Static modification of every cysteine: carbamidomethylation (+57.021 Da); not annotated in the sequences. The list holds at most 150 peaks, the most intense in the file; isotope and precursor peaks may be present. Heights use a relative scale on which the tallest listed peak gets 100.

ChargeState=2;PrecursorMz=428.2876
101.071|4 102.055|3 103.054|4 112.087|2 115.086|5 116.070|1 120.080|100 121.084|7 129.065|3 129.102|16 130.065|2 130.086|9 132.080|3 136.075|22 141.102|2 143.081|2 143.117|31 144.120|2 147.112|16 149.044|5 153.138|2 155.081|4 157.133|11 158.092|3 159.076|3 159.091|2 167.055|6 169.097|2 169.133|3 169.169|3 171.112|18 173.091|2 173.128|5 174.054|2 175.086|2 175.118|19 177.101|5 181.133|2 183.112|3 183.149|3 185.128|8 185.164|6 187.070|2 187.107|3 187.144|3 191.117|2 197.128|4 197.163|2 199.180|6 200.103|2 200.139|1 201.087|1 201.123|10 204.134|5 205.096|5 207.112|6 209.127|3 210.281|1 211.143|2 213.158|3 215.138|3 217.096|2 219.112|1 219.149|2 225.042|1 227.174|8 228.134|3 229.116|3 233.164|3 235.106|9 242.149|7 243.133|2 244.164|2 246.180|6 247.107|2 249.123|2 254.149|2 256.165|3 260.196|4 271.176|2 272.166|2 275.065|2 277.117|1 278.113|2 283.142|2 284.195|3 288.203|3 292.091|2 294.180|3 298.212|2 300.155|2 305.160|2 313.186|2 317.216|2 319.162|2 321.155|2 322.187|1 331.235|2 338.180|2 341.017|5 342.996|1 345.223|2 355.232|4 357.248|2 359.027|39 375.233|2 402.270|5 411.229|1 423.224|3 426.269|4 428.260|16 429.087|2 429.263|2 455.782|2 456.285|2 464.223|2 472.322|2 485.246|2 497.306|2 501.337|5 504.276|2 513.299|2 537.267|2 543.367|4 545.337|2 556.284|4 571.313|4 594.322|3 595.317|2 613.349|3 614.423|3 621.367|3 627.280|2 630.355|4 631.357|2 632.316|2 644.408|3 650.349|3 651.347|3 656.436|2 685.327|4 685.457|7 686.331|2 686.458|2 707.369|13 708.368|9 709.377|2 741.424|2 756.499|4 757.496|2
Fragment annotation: a2 at 143.117, b2 at 171.112, y1 at 147.112, y1-18 at 129.102, y1-17 at 130.086, y7 at 685.457, b3 at 242.149, y5 at 501.337, y4 at 402.270, y2 at 260.196, y8 at 756.499, b4 at 355.232, y6 at 614.423, y7 isotope at 686.458, y3 at 331.235, y8 isotope at 757.496, a2 isotope at 144.120
Possible identities:
* VAALVAALK (confidence 0.99)
Theoretical neutral mass: 854.5589 Da; Precursor error: +2.0 ppm; Cleavages seen: 8 of 8; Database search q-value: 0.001; Observed mass: 854.561 Da; Residues the ladder does not order: none

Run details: Enzyme used for proteolysis: trypsin. Acquired on Q Exactive HF.